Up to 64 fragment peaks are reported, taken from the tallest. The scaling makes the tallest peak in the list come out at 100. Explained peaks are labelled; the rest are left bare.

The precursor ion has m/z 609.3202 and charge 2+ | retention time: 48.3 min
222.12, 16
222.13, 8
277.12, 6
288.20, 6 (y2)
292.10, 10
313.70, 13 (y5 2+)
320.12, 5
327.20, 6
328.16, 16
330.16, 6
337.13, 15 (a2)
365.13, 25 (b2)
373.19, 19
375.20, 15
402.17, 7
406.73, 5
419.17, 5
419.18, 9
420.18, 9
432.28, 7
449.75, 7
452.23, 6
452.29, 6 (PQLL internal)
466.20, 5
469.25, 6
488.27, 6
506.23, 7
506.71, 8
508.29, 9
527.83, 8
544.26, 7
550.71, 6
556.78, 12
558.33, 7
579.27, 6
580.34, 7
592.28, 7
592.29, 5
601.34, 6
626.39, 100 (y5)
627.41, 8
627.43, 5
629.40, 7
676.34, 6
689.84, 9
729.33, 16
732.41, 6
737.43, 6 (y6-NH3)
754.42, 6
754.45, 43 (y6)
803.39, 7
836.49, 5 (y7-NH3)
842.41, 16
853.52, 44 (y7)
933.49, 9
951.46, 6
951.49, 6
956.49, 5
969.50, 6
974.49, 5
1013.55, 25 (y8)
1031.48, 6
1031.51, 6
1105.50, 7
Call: [+57.0215]-FC[+57.0215]VQPQLLR, highly likely
Error: -10.5 ppm
Explained intensity: 41%
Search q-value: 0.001
Source protein: Protein MON2 homolog (MON2, Q7Z3U7)
Location: 362-370
Protein's organism: Homo sapiens
Observed mass: 1216.626 Da
Order taken from the database: P5-L7, L8-R9

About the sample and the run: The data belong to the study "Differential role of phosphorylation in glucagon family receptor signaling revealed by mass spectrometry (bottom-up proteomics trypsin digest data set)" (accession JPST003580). This sample is of Homo sapiens origin. Recorded for this sample: strain: FreeStyle 293-F; material: cells; treatment: vehicle (DMSO); time: 10 min. The protease here was trypsin.